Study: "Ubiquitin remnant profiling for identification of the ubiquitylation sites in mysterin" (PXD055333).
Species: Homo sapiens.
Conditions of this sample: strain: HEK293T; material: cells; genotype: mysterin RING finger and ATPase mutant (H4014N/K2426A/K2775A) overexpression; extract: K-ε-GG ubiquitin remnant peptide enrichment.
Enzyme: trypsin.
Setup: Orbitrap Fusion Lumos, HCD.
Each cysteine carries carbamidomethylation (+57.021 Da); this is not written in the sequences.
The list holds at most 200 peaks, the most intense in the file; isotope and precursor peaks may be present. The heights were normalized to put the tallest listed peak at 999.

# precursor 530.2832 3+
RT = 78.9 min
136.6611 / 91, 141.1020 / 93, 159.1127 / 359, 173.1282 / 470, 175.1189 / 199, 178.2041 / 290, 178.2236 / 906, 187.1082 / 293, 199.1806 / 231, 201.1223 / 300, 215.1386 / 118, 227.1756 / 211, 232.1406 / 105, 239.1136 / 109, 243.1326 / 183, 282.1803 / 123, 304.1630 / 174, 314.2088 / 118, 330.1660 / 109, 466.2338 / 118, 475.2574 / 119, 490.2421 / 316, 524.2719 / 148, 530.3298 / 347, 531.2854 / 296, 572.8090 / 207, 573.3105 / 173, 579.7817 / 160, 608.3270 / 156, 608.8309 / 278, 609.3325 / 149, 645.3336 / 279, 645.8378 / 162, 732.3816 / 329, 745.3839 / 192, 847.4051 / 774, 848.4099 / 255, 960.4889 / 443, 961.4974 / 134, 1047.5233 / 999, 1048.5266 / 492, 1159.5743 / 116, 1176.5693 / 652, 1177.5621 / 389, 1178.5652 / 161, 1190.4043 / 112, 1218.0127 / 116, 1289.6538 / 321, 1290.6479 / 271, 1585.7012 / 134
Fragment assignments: y1 = 175.1189, y2 = 304.1630, y3 = 490.2421, y4 = 732.3816, y5 = 847.4051, y6 = 960.4889, y7 = 1047.5233, y7++ = 524.2719, y8 = 1176.5693, y9 = 1289.6538, y9++ = 645.3336, y11++ = 745.3839, b2 = 187.1082, y8-H2O++ = 579.7817, b3-H2O = 282.1803, a2 = 159.1127, int SI-CO = 173.1282, int IL-CO = 199.1806, int SI = 201.1223, int LE-CO = 215.1386, int IL = 227.1756, int LE = 243.1326, int SIL = 314.2088, int LES = 330.1660, y9++ iso1 = 645.8378, y5 iso1 = 848.4099, y6 iso1 = 961.4974, y7 iso1 = 1048.5266, y9 iso1 = 1290.6479
Shortlist: {"VSILESLDK[GG]WER": 0.99}
Modified residues: a diglycine remnant of ubiquitin on K9
Theoretical neutral mass: 1587.8257 Da
Precursor mass error: +1.3 ppm
Share of listed intensity explained: 66%
Bonds covered: 11 of 11
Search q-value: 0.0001
Precursor neutral mass: 1587.828 Da